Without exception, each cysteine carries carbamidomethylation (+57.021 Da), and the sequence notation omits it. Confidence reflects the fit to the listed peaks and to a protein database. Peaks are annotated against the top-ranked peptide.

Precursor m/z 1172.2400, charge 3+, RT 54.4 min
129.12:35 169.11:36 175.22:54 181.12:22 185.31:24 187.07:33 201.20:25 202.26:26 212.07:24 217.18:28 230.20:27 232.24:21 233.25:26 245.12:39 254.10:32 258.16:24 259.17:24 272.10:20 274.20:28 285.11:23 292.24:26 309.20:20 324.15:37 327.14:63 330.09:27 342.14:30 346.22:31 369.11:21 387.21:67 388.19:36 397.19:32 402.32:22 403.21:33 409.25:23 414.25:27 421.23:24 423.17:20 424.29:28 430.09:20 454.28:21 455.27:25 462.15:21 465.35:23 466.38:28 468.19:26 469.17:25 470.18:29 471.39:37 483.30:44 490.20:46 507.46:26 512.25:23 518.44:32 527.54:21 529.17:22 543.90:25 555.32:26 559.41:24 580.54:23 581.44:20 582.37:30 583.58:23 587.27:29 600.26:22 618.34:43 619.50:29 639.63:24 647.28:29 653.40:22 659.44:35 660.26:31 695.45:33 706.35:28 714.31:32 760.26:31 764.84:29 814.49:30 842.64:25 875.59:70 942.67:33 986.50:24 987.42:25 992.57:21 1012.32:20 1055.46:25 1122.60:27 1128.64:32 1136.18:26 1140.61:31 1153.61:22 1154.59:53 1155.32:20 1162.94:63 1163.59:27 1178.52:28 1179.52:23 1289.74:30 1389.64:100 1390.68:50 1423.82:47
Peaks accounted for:
175.22	y(1)
518.44	y(4)
647.28	y(5)
875.59	y(7)
1178.52	y(10)
187.07	b(2)
414.25	b(4)
600.26	b(6)
421.23	b(8)(2+)
470.18	b(9)(2+)
169.11	b(2)-18
483.30	b(5)-18
582.37	b(6)-18
695.45	b(7)-18
1179.52	y(10) iso1
Proposed peptide: EGLNSVIKPTQYKPVPDEEPN[+0.9840]STDVEETLER (0.35); EGLNSVIKPTQYKPVPDEEPNSTDVEETLER via the M+1 peak (0.25); EGLNSVIKPTQ[+0.9840]YKPVPDEEPNSTDVEETLER (0.05)
Observed mass: 3513.698 Da

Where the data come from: Derived from Homo sapiens. The sample: run type: fraction series; strain: HCCLM3; material: cultured cells; health: hepatocellular carcinoma; medium: DMEM with 10% fetal bovine serum; extract: whole-cell lysate tryptic peptides, high-pH reversed-phase fractionated; fraction: 3. The peptides result from digestion with trypsin. Setup: Q Exactive HF, HCD. Fragment tolerance: 0.5 m/z.